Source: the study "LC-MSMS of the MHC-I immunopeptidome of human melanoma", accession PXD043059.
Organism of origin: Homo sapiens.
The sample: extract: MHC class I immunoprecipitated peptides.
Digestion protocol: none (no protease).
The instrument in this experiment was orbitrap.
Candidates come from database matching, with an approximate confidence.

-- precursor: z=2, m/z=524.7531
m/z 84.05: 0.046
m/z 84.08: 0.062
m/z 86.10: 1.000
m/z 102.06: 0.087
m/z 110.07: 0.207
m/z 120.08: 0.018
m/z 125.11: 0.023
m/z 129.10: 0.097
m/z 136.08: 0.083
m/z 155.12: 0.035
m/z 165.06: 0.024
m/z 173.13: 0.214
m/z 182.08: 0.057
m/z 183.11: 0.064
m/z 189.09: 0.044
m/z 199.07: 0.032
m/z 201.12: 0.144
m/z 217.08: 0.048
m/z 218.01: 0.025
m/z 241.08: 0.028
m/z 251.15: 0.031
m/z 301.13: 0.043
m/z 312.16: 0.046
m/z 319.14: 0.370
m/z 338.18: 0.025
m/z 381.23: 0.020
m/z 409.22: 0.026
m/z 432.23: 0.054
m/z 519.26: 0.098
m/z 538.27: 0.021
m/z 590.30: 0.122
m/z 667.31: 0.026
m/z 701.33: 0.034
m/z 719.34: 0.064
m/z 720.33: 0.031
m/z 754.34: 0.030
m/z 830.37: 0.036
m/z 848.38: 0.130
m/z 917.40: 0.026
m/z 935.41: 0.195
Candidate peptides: {"LSEEASLHY": 0.99}
Backbone bonds with an ion: 8 of 8 | Source protein: Rho guanine nucleotide exchange factor 28 (ARHGEF28, Q8N1W1) | Location: 234-242 | Protein's organism: Homo sapiens | Residues whose order the peaks leave open: none
Fragment annotation:
84.05: imm E-H2O
86.10: imm L/I
102.06: imm E
110.07: imm H
136.08: imm Y
173.13: a2
182.08: y1
183.11: b2-H2O
189.09: int SE-CO
199.07: int SE-H2O
201.12: b2
217.08: int SE
251.15: int LH
301.13: y2-H2O
312.16: b3-H2O
319.14: y2
338.18: int SLH
409.22: int ASLH
432.23: y3
519.26: y4
590.30: y5
701.33: y6-H2O
719.34: y6
830.37: y7-H2O
848.38: y7
917.40: y8-H2O
935.41: y8